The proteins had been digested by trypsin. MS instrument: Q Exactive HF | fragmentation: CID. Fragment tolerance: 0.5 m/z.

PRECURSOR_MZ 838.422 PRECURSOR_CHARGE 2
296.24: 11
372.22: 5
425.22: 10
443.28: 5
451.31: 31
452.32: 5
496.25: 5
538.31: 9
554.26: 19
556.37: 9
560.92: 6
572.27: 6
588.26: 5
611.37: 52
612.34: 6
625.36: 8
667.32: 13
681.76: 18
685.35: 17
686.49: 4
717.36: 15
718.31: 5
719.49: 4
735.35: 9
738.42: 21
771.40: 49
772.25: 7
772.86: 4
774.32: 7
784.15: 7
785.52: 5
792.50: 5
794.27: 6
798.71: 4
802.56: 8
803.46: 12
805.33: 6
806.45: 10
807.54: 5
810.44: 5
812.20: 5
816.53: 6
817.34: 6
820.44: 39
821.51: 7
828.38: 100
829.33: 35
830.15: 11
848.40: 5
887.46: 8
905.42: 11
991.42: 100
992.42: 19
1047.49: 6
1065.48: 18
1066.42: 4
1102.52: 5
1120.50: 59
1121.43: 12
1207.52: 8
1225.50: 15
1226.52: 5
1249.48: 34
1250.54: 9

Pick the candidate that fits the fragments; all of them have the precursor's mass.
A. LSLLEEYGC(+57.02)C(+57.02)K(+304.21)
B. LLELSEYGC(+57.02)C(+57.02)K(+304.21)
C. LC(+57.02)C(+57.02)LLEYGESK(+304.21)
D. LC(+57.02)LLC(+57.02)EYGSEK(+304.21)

(A)
The number of matched b and y ions is 18 for A, 15 for B, 5 for C and 4 for D.

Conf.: 99%
Assignments:
828.38: y4
991.42: y5
1120.50: y6
611.37: y2
771.40: y3
820.44: a7
1249.48: y7
451.31: y1
738.42: y9^2
992.42: y5+i
1065.48: b9
681.76: y8^2
685.35: b6
1225.50: b10
667.32: b6-18
1121.43: y6+i
905.42: b8
296.24: b3-18
1250.54: y7+i
538.31: b5-18
556.37: b5
887.46: b8-18
625.36: y7^2
1207.52: b10-18
772.25: y3+i
612.34: y2+i
1047.49: b9-18
560.92: y6^2
810.44: y4-18
452.32: y1+i
848.40: b7
1102.52: y6-18
496.25: y5^2
1226.52: b10+i
1066.42: b9+i
686.49: b6+i